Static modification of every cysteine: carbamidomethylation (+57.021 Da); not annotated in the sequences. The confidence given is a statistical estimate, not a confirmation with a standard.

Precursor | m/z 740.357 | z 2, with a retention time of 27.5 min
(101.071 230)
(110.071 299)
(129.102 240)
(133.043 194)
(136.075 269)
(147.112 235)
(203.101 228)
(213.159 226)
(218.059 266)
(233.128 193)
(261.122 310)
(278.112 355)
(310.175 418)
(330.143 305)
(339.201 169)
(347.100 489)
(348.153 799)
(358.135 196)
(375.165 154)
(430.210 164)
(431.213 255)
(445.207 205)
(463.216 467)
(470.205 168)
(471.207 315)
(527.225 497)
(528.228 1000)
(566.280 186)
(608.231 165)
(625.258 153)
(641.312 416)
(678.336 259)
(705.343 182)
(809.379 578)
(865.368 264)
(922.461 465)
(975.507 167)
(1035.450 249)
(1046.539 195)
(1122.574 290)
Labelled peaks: 147.112 (y1 +K), 678.336 (y6), 809.379 (y7 +M), 922.461 (y8 +I), 1122.574 (y10 +SL), 358.135 (b3 +NDQ), 129.102 (y1-H2O), 330.143 (a3), 101.071 (Q immonium)
Rank 1: NDQSLIMSTNTQK
Probability correct: 90%
PTMs: none
Elemental formula: C59H102N18O24S
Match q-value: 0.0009
Source protein: Uncharacterized protein LOC116300779 isoform X1 (LOC116300779, A0A6P8IFP2)
Position in protein: 107-119
Measured neutral mass: 1478.699 Da
Residues the ladder does not order: N1-Q3, S4-L5, S8-Q12

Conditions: The sample was prepared from Actinia fragacea. Conditions of this sample: extract: SDT buffer protein extract, trypsin digest. The peptides come from proteins digested with trypsin. Measurements were performed with Q Exactive HF as the instrument.